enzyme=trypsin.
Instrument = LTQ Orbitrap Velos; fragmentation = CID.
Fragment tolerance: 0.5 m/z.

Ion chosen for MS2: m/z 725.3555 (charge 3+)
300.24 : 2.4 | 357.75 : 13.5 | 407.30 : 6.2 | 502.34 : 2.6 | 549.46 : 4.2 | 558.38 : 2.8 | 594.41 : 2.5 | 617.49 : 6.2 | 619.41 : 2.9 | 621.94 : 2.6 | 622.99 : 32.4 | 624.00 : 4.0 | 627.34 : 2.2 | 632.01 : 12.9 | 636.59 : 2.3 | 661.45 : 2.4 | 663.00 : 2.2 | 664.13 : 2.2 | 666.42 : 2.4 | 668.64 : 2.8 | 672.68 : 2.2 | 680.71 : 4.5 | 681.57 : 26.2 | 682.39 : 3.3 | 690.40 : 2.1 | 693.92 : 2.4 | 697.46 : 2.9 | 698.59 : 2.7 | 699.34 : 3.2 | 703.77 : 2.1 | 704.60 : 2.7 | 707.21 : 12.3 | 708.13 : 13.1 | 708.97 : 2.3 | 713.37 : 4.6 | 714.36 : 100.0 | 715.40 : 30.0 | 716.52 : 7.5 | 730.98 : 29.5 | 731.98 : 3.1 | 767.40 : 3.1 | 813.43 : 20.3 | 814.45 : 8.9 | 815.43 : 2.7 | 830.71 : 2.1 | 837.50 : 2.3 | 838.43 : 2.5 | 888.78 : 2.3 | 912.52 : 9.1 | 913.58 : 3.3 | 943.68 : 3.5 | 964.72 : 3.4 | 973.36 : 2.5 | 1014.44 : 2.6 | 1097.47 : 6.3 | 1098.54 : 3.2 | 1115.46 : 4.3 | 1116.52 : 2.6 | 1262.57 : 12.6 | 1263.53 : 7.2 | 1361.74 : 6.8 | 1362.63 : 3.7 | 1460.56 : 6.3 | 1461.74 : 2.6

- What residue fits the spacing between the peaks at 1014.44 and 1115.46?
  The match is threonine (T): gap 101.02, residue mass 101.05.

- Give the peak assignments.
  502.34 -> y(5) | 714.36 -> y(7) | 357.75 -> y(7)++ | 813.43 -> y(8) | 407.30 -> y(8)++ | 912.52 -> y(9) | 300.24 -> b(3) | 699.34 -> b(7) | 1014.44 -> b(9) | 1115.46 -> b(10) | 558.38 -> b(10)++ | 1262.57 -> b(11) | 632.01 -> b(11)++ | 1361.74 -> b(12) | 681.57 -> b(12)++ | 730.98 -> b(13)++ | 1097.47 -> b(10)-H2O | 622.99 -> b(11)-H2O++ | 715.40 -> y(7) iso1 | 814.45 -> y(8) iso1 | 913.58 -> y(9) iso1 | 1098.54 -> b(10)-H2O iso1 | 1116.52 -> b(10) iso1 | 1263.53 -> b(11) iso1 | 1362.63 -> b(12) iso1

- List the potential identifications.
  - VEAVANDWETFVVPDNVGGR (prob. 0.99)

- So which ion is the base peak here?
  That peak, m/z 714.36, is y(7): the last 7 residues (PDNVGGR), charge 1+.

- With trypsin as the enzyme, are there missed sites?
  No site was missed.